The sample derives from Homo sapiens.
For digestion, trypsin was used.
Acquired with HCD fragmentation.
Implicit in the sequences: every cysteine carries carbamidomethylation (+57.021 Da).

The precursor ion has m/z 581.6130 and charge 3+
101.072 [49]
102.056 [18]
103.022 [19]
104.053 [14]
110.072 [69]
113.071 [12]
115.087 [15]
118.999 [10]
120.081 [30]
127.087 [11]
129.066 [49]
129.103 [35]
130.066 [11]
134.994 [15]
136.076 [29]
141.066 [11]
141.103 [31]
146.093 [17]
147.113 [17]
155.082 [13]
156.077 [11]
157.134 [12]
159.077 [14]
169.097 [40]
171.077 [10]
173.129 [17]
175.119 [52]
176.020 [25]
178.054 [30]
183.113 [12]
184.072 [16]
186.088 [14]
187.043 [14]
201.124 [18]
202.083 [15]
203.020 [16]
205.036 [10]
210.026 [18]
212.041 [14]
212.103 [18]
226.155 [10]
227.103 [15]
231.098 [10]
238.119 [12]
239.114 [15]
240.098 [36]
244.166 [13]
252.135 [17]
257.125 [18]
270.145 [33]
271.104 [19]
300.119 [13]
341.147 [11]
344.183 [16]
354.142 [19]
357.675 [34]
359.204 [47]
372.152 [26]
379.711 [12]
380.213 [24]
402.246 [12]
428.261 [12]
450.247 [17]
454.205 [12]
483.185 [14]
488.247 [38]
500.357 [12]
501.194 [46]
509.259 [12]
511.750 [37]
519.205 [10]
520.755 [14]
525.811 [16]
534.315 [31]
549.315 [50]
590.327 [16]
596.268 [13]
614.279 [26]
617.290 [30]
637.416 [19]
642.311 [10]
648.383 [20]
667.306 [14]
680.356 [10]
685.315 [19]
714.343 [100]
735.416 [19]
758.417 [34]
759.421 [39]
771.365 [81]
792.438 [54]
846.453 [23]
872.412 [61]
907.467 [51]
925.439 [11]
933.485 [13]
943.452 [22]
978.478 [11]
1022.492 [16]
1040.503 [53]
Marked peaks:
m/z 102.056: E immonium
m/z 175.119: y1
m/z 184.072: b2-H2O
m/z 202.083: b2
m/z 252.135: internal PAT-H2O
m/z 270.145: internal PAT
m/z 271.104: b3-H2O
m/z 344.183: internal TEL
m/z 357.675: y6++
m/z 359.204: y3
m/z 372.152: b4-H2O
m/z 488.247: y4
m/z 501.194: b5-H2O
m/z 511.750: y10-H2O++
m/z 519.205: b5
m/z 520.755: y10++
m/z 614.279: b6-H2O
m/z 617.290: y5
m/z 685.315: b7-H2O
m/z 714.343: y6
m/z 771.365: y7
m/z 872.412: y8
m/z 925.439: y9-H2O
m/z 943.452: y9
m/z 1022.492: y10-H2O
m/z 1040.503: y10
Assignment: [Carbamyl]-GTSTELAPATGPEEPSR
Confidence: 0.99
Other contenders: none in contention
PTMs: carbamylation on the N-terminus; Formula: C71H115N21O30; Precursor mass error: +3.0 ppm; Matched intensity: 36%; Taxon: Homo sapiens